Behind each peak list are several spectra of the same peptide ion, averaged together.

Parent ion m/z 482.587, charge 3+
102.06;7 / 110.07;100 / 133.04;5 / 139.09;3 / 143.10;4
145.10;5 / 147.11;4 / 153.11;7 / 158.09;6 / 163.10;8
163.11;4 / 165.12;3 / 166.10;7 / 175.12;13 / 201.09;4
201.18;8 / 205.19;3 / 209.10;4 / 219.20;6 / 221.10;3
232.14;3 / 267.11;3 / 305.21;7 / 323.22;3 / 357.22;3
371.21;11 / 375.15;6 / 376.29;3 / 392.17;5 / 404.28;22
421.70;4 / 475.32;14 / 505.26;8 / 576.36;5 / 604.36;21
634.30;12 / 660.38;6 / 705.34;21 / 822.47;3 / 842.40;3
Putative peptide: [iTRAQ8plex]-VAEHAEIC[Carbamidomethyl]GR [very strong, 99%]
Mods: an iTRAQ 8-plex tag on the N-terminus and carbamidomethylation on C8
Molecular formula: C53[13C]7H100N19[15N]O19S
Calculated mass: 1444.7400 Da
Matched intensity: 77%
Protein match: Isoleucine--tRNA ligase (ileS, P00956)
Protein positions: 914-923
Order not fixed by the main ion series: none
Annotation:
102.06;7 (imm E) / 110.07;100 (imm H) / 133.04;5 (imm C(cam)) / 139.09;3 (unassigned) / 143.10;4 (unassigned)
145.10;5 (unassigned) / 147.11;4 (unassigned) / 153.11;7 (unassigned) / 158.09;6 (y1-17) / 163.10;8 (unassigned)
163.11;4 (unassigned) / 165.12;3 (unassigned) / 166.10;7 (unassigned) / 175.12;13 (y1) / 201.09;4 (int. AE)
201.18;8 (unassigned) / 205.19;3 (unassigned) / 209.10;4 (int. HA) / 219.20;6 (unassigned) / 221.10;3 (unassigned)
232.14;3 (y2) / 267.11;3 (int. EH) / 305.21;7 (intact tag) / 323.22;3 (unassigned) / 357.22;3 (unassigned)
371.21;11 (b4^2) / 375.15;6 (y3-17) / 376.29;3 (a1) / 392.17;5 (y3) / 404.28;22 (b1)
421.70;4 (y7^2) / 475.32;14 (b2) / 505.26;8 (y4) / 576.36;5 (unassigned) / 604.36;21 (b3)
634.30;12 (y5) / 660.38;6 (unassigned) / 705.34;21 (y6) / 822.47;3 (unassigned) / 842.40;3 (y7)

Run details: The sample was obtained from Escherichia coli. For these spectra the fragmentation method was HCD.